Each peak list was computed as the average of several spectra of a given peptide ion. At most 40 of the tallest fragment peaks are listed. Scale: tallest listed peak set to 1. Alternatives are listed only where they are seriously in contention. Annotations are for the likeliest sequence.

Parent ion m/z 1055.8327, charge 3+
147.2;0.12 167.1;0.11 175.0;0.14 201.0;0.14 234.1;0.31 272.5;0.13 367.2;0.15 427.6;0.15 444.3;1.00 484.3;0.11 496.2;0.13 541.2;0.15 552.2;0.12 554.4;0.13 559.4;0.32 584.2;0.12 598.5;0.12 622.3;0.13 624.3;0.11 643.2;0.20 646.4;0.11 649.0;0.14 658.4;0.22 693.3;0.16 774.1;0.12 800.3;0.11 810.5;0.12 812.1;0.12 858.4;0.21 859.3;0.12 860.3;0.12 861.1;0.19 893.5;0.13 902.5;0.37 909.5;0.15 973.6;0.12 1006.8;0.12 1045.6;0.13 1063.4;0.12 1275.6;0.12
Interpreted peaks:
* 444.3 = y4
* 902.5 = y18++ or b20++
* 559.4 = y5
* 234.1 = y2
* 658.4 = y6
* 858.4 = y8
* 643.2 = b8
* 554.4 = b7-H2O
* 893.5 = b20-H2O++ or y18-H2O++
* 810.5 = y16++ or b9
* 973.6 = y9
* 859.3 = y8 13C
* 774.1 = b17++
* 1063.4 = b12-H2O
* 147.2 = y1
* 1275.6 = y12
Candidate peptides:
* AGGLSDAAS(ph)PSSPLAPSLSGSSSQDSIVDPISK (doubtful, 35%)
* AGGLSDAASPSS(ph)PLAPSLSGSSSQDSIVDPISK (doubtful, 35%)
* AGGLSDAASPS(ph)SPLAPSLSGSSSQDSIVDPISK (doubtful, 10%)
* another sequence or form (doubtful, 20%)
The peaks do not settle the modification site.

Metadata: The material is from Zea mays. Fragmentation method: HCD. Fragment tolerance: 0.5 m/z.